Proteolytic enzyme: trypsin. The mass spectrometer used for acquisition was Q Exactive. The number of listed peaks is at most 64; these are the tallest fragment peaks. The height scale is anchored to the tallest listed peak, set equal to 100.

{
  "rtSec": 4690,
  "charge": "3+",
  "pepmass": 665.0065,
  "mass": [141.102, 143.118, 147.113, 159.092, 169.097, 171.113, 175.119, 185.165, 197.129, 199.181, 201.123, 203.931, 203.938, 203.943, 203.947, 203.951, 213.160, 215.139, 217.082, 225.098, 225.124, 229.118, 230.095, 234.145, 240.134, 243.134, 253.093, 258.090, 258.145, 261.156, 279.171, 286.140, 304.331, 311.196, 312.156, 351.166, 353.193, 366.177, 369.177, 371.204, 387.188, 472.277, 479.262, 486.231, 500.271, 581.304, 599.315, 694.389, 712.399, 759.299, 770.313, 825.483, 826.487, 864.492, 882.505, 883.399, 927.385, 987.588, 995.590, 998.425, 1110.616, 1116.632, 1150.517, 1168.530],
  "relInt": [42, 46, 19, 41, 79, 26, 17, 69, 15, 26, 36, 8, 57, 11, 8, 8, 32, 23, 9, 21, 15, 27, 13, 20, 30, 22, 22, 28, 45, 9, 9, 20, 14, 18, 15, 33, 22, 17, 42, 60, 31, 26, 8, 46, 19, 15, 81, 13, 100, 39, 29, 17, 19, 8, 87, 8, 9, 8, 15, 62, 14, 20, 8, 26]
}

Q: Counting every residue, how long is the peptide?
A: 19 residues in total.

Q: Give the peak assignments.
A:
147.113  y1
234.145  y2
371.204  y3
486.231  y4
599.315  y5
712.399  y6
825.483  y7
882.505  y8
995.590  y9
1110.616  y10
169.097  b2
240.134  b3
770.313  b8
883.399  b9
998.425  b10
1168.530  b12
353.193  y3-H2O
581.304  y5-H2O
694.389  y6-H2O
864.492  y8-H2O
1150.517  b12-H2O
141.102  a2
143.118  internal-GI-CO
171.113  internal-GI
201.123  internal-ID-CO
217.082  internal-SE
225.098  internal-HS
229.118  internal-ID
230.095  internal-PC(cam)-CO
253.093  internal-DH
258.090  internal-PC(cam)
286.140  internal-GID
366.177  internal-IDH
387.188  internal-SEGI
479.262  internal-IIDH

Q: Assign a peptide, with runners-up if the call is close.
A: APAPC(cam)SEGIDLGIIIDHSK
Confidence: 99%
Other possibilities: none

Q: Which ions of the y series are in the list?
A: y1, y2, y3, y4, y5, y6, y7, y8, y9 and y10.